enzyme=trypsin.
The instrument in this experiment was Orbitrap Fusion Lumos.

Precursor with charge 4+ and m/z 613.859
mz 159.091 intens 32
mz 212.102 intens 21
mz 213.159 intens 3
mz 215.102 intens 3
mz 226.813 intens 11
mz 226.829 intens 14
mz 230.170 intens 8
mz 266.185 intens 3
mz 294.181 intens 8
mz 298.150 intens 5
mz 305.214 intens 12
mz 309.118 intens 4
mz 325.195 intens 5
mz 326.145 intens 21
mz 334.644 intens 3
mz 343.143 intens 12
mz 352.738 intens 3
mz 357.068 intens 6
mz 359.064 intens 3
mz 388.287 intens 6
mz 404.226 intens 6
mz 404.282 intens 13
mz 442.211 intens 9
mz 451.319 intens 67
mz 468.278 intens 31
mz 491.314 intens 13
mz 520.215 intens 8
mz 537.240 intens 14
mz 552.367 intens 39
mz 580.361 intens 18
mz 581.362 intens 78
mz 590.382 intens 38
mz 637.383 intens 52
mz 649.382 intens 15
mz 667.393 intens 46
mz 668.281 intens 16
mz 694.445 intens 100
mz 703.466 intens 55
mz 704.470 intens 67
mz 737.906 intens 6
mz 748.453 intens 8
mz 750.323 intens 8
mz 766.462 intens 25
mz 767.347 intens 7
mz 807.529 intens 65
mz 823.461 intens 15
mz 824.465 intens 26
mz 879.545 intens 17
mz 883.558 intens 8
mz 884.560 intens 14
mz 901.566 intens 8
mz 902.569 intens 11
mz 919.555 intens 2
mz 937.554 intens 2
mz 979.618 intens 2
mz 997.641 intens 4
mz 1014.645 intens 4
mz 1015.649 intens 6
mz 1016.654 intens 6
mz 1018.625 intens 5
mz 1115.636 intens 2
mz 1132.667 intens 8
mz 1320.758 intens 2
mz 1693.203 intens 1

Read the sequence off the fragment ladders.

The precursor ion (m/z 613.859, charge 4+) has a neutral mass of 2451.407 Da.

y series, reading in from the C-terminus, initial value water plus a proton (19.018):
y1 451.319: +432.301 = K(+304.21)
y2 552.367: +101.048 = T
y3 667.393: +115.026 = D
y4 766.462: +99.069 = V
y5 879.545: +113.083 = L/I
y? 1320.758: +441.213 = a gap, left open
Beyond the last y ion, up to the whole peptide (MH+): 1131.66 = a gap, left open

From a start of one proton (1.007), the b ions read from the N-terminal end:
b1 468.278: +467.271 = Y with the terminal +304.21
b2 581.362: +113.084 = L/I
b3 694.445: +113.083 = L/I
b4 807.529: +113.084 = L/I
b6 1018.625: +211.096 = a gap consistent with N + P
b7 1132.667: +114.042 = N

That gives (tmtpro)-YLLL(211.096 Da)N(441.213 Da)LVDTK(tmtpro); these steps do not settle the rest. L = Leu or Ile.

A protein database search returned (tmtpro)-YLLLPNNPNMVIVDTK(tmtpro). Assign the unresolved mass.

211.096 Da is PN, whose residues add up to 211.096.
441.213 Da is PNMV, whose residues add up to 441.205.
Its calculated mass is 2451.406 Da, and the precursor gives 2451.407.

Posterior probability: 0.99
Annotated peaks:
m/z 694.45: b3+
m/z 581.36: b2+
m/z 451.32: y1+
m/z 807.53: b4+
m/z 667.39: y3+
m/z 552.37: y2+
m/z 468.28: b1+
m/z 766.46: y4+
m/z 326.15: PNN internal
m/z 212.10: PN internal
m/z 879.55: y5+
m/z 668.28: PNNPNM internal
m/z 649.38: y3-H2O+
m/z 537.24: PNNPN internal
m/z 305.21: cleaved tag
m/z 343.14: PNM internal
m/z 442.21: PNMV internal
m/z 748.45: y4-H2O+
m/z 1132.67: b7+
m/z 1018.63: b6+
m/z 325.20: y3-H2O++
m/z 215.10: VD internal
m/z 213.16: VI internal
m/z 1320.76: y9+
m/z 1115.64: b7-NH3+